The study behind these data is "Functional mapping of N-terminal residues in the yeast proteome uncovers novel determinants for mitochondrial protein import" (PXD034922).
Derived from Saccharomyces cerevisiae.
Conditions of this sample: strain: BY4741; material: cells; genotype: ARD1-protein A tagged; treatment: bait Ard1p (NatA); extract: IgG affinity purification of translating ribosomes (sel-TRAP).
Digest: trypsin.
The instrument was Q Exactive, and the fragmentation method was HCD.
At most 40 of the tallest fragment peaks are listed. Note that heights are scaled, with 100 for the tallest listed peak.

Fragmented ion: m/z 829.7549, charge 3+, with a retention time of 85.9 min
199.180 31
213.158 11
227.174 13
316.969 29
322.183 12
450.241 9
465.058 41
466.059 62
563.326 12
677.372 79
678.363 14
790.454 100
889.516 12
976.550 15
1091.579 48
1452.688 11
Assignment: LLGGSTFNSGFDSLDSVLNLQFR [90%]
Theoretical neutral mass: 2486.2442 Da
Precursor mass error: -0.5 ppm
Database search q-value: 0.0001
Annotation: a2 = 199.180, internal VL = 213.158, b2 = 227.174, y2 = 322.183, y3 = 450.241, y4 = 563.326, y5 = 677.372, y6 = 790.454, y7 = 889.516, y8 = 976.550, y9 = 1091.579